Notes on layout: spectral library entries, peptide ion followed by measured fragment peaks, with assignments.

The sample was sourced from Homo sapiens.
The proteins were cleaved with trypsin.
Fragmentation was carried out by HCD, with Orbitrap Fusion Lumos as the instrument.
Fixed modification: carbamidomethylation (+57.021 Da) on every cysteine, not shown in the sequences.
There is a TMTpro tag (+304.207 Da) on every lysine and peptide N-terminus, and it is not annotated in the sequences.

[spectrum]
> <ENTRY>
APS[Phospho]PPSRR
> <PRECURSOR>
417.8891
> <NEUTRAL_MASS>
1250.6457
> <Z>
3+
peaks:
139.087, 11.4 / 159.113, 19.9 / 167.082, 39.4
175.119, 57.3 <y1> / 195.076, 12.2 / 236.139, 15.5
258.156, 13.0 <y4^2> / 305.215, 19.9 <whole tag> / 306.196, 37.1
306.683, 26.2 <y5^2> / 341.193, 14.1 <y6-H3PO4^2> / 348.257, 27.2 <a1>
355.191, 41.9 / 359.204, 14.2 / 376.252, 100.0 <b1>
385.230, 11.5 <precursor-H3PO4^3> / 389.720, 11.9 <y7-H3PO4^2> / 401.267, 7.5
438.246, 7.4 <int. PPSR> / 449.793, 6.8 / 455.273, 10.7
456.257, 7.0 / 473.283, 7.2 / 497.275, 8.7
498.278, 50.0 <y4-NH3> / 499.782, 7.6 / 515.305, 29.4 <y4>
535.262, 9.8 / 542.326, 10.7 <b3-H3PO4> / 553.273, 9.3
595.331, 6.5 <y5-NH3> / 604.320, 9.0 / 612.358, 7.6 <y5>
622.330, 13.8 / 692.347, 22.7 / 709.374, 12.3
718.399, 7.4 / 736.410, 6.9 / 761.405, 21.6
778.431, 17.4 <y7-H3PO4>
Probability correct: 0.99